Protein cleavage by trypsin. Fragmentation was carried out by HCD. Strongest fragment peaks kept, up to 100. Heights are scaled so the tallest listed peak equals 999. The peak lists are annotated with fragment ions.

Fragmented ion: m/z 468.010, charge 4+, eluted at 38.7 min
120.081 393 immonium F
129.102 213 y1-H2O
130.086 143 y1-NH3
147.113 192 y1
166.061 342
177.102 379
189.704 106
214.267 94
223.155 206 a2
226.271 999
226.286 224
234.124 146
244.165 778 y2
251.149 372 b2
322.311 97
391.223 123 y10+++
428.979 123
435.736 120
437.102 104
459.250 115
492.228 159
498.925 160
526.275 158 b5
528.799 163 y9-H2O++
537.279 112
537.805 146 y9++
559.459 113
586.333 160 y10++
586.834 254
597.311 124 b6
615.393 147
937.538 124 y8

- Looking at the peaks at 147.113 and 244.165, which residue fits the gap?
  For a gap of 97.052, the match is proline (P), with residue mass 97.053.

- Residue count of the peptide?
  Residue count: 17.

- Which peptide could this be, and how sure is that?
  - LHGFAATPHTQLHTLPK - 99%

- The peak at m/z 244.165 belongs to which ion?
  The annotation at m/z 244.165 is y2, which stands for the last 2 residues (PK), charge 1+.

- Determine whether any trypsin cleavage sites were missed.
  No, none.